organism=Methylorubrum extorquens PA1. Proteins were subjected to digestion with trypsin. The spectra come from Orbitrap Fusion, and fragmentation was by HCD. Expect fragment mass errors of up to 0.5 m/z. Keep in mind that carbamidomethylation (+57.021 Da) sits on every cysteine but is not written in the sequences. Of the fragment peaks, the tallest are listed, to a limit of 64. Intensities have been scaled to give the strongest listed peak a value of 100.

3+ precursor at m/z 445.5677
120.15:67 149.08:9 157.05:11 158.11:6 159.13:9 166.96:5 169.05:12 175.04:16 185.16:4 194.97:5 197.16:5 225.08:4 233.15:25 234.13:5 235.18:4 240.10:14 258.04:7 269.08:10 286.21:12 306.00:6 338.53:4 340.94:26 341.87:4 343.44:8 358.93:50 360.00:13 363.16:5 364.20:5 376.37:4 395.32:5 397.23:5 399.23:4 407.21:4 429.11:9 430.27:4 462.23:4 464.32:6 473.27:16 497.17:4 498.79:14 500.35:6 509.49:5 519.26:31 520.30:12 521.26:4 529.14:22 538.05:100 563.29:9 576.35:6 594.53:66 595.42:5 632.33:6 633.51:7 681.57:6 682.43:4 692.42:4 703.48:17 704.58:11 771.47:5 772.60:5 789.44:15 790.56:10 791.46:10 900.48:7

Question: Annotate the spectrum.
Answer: 175.04 y1+ +R, 407.21 y3+ +TM, 563.29 y5+ +VG, 692.42 y6+ +E, 789.44 y7+ +P, 395.32 y7++, 473.27 y8++ +R, 538.05 y9++ +E, 358.93 y9+++, 594.53 y10++ +I, 157.05 y1-H2O+, 233.15 a2+, 120.15 immonium F, 790.56 y7+ isotope

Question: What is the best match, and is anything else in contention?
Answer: {"FIERPEVGTMR": "99%"}